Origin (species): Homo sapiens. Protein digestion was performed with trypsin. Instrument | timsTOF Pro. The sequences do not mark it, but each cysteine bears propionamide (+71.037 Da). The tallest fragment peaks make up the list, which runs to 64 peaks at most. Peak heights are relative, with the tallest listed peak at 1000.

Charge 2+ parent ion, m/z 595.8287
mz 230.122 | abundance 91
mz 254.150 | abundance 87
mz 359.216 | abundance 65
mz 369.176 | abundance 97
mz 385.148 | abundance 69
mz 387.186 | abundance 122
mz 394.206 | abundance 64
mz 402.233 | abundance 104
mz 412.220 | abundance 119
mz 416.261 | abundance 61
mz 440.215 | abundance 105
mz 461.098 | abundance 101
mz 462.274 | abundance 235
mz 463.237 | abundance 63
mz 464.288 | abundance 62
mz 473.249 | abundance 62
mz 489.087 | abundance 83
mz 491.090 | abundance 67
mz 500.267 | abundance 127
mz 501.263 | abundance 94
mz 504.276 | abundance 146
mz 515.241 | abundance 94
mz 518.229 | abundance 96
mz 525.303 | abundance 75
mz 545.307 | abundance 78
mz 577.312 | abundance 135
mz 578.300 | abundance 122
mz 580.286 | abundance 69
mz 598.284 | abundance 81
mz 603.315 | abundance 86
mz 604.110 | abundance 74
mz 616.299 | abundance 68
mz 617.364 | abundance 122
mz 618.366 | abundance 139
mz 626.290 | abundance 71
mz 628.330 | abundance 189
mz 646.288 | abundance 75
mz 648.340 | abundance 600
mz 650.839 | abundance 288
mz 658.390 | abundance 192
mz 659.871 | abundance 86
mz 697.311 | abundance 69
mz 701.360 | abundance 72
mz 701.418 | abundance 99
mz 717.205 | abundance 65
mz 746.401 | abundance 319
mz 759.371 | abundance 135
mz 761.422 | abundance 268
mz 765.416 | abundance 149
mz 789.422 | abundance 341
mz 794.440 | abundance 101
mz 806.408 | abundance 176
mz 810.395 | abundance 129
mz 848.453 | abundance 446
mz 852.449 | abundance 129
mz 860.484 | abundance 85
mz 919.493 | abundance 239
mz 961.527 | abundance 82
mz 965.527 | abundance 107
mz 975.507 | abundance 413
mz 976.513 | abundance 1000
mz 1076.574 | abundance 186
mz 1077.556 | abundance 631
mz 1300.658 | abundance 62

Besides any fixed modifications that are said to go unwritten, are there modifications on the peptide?
Modifications to report: none.

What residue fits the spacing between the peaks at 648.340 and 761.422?
The match is leucine or isoleucine (L/I): gap 113.082, residue mass 113.084.

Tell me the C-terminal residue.
K, lysine.

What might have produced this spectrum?
* ITGASLADIMAK	99%

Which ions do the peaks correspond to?
- 462.27: y4
- 648.34: y6
- 761.42: y7
- 848.45: y8
- 919.49: y9
- 976.51: y10
- 1077.56: y11
- 254.15: b3-H2O
- 412.22: b5-H2O
- 525.30: b6-H2O
- 387.19: internal-SLAD

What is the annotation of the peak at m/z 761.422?
m/z 761.422 = y7; the last 7 residues (LADIMAK), charge 1+.

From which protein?
Large ribosomal subunit protein eL24 (RPL24, P83731), residues 82 to 93.